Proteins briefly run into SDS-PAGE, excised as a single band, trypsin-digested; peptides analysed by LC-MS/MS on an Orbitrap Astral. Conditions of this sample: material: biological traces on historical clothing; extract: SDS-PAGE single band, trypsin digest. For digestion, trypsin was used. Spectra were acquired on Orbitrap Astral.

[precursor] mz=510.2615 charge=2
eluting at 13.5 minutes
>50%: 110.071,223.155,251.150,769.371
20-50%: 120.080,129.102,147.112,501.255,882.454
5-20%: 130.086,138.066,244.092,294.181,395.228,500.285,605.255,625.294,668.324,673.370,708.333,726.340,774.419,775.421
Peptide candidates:
#1 HLTGTDTFK: more likely than not
#2 HITGTDTFK: less likely
Measured neutral mass: 1018.508 Da
Matched peaks for the leading candidate:
223.155 a2
769.371 y7
251.150 b2
110.071 imm(H)
882.454 y8
129.102 y1-H2O
147.112 y1
501.255 parent-H2O++
120.080 imm(F)
395.228 y3
294.181 y2
708.333 b7-H2O
130.086 y1-NH3
625.294 b6
668.324 y6
726.340 b7